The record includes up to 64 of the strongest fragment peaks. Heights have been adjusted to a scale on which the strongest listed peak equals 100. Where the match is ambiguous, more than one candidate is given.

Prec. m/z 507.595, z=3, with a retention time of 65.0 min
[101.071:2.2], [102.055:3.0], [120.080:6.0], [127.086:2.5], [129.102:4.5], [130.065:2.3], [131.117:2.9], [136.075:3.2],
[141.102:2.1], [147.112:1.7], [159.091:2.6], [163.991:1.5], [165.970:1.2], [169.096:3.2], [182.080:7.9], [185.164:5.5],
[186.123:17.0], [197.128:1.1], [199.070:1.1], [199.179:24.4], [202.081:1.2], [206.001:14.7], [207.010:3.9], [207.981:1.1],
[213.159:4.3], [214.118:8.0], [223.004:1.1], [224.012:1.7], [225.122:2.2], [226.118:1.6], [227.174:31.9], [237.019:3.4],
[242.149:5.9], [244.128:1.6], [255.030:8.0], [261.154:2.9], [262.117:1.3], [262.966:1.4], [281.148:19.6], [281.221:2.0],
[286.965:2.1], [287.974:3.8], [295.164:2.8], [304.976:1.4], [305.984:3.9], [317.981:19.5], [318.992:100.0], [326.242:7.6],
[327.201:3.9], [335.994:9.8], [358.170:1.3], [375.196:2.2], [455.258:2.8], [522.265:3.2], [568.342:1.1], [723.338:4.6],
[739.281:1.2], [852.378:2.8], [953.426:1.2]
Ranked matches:
- NVIQLTESNFNNK (99%)
Elemental formula: C65H105N19O23
Monoisotopic mass: 1519.7631 Da
Matched intensity: 18%
Bonds covered: 10 of 12
From protein: Protein disulfide-isomerase A6 homolog (bma-pdi-6, A0A0H5S7C9)
Position in protein: 22-34
Precursor neutral mass: 1519.763 Da
Stretches of unproven order: N1-V2, S8-N9
Labelled peaks: 101.071 immonium Q, 102.055 immonium E, 120.080 immonium F, 129.102 y1-H2O, 147.112 y1, 186.123 a2, 214.118 b2, 244.128 y2-NH3, 261.154 y2, 327.201 b3, 358.170 y3-NH3, 375.196 y3, 455.258 b4, 522.265 y4, 568.342 b5, 723.338 y6, 852.378 y7, 953.426 y8

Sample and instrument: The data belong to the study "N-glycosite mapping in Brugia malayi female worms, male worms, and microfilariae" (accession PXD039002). Derived from Brugia malayi. Sample details: material: whole worms; time: adult female; treatment: PNGase F deglycosylation in 18O water; extract: total tryptic peptides (no enrichment). Digested with trypsin. Acquisition details: instrument Q Exactive, fragmentation HCD.